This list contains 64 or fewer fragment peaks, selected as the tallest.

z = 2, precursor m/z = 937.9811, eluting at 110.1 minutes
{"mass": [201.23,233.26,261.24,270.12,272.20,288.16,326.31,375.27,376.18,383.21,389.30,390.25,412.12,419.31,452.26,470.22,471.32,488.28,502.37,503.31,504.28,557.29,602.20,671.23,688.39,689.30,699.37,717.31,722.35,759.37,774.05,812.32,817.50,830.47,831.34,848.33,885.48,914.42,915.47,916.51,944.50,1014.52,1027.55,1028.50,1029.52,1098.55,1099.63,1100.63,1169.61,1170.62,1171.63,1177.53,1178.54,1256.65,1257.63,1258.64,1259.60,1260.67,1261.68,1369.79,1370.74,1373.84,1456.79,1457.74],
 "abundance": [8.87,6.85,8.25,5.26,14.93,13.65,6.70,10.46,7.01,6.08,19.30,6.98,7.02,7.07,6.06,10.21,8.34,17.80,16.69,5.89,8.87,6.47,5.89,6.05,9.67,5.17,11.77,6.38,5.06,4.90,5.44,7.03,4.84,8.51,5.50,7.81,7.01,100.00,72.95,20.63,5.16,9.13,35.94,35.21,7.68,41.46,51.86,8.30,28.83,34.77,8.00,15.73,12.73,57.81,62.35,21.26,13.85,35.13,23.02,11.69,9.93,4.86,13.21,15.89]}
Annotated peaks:
m/z 272.20: b3-H2O
m/z 375.27: y3
m/z 419.31: b4
m/z 488.28: b5-H2O
m/z 504.28: y4
m/z 602.20: b6-NH3
m/z 688.39: y6
m/z 759.37: b8-H2O
m/z 817.50: y7
m/z 830.47: b9-H2O
m/z 848.33: b9
m/z 914.42: y8
m/z 915.47: y8 isotope
m/z 1027.55: y9
m/z 1098.55: y10
m/z 1169.61: y11
m/z 1256.65: y12
m/z 1369.79: y13
m/z 1370.74: y13 isotope
m/z 1456.79: y14
Peptide: MSAESLSAALPEALEISR
ID confidence: confident, 99%
Theoretical neutral mass: 1873.9455 Da
Explained intensity: 44%
Cleavages seen: 11 of 17
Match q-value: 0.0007
Measured neutral mass: 1873.948 Da
Residues whose order the peaks leave open: M1-E4, A13-L14, I16-R18

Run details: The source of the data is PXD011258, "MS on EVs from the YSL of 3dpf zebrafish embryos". Sample from Danio rerio. The sample: material: extracellular vesicles. Proteolysis was carried out with trypsin. MS instrument: LTQ Orbitrap | fragmentation: HCD. Fragment tolerance: 0.5 m/z.